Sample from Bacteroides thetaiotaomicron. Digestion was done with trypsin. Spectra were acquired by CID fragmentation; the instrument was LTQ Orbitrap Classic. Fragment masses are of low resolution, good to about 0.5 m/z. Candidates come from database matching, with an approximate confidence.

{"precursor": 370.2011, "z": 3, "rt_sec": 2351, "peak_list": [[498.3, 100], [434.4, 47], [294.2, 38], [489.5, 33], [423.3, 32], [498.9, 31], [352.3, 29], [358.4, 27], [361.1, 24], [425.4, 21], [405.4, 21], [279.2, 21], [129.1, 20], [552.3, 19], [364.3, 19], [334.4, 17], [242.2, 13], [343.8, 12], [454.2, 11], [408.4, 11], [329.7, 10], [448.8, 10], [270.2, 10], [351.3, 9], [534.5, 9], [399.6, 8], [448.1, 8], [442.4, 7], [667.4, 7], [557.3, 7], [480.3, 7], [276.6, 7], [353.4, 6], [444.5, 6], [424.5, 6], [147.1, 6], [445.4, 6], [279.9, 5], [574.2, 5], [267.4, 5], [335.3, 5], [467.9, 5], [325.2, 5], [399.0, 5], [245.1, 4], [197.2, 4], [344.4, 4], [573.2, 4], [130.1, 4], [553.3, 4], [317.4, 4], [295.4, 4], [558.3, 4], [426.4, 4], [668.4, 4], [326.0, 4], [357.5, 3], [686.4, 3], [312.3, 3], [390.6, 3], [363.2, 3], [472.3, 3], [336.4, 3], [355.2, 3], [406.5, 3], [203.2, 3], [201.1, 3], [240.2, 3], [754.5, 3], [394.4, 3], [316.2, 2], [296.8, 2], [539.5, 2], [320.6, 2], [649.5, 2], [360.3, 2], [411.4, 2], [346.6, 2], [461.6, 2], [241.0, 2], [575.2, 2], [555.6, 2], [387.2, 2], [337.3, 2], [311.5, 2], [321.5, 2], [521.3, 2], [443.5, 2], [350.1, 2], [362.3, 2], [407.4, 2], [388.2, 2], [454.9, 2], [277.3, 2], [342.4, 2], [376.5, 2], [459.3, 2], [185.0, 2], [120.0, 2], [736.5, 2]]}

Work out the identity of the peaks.
129.1 -> y1-18 | 242.2 -> b2 | 270.2 -> b5-18^2 | 279.2 -> b5^2 | 294.2 -> y2 | 334.4 -> y5^2 | 343.8 -> b6^2 | 364.3 -> p-18^3 | 405.4 -> y3-18 | 406.5 -> y3-18+i | 408.4 -> b7^2 | 423.3 -> y3 | 424.5 -> y3+i | 425.4 -> y7-18^2 or b4-17 | 434.4 -> y7^2 | 442.4 -> b4 | 443.5 -> b4+i | 489.5 -> y8-18^2 | 498.3 -> y8^2 | 552.3 -> y4 | 553.3 -> y4+i | 557.3 -> b5 | 667.4 -> y5 | 686.4 -> b6 | 754.5 -> y6

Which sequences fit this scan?
1. LKLSDEEFK	0.99

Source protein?
HIT family protein (DW011_12845, A0A1H7VLV8), residues 112 to 120; the same sequence is also encoded elsewhere (other genes: 2).

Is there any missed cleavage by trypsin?
1, located after K2.

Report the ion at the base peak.
The peak at m/z 498.3 belongs to y8^2, i.e. the last 8 residues (KLSDEEFK), charge 2+.

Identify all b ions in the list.
b2, b4, b5, b6 and b7.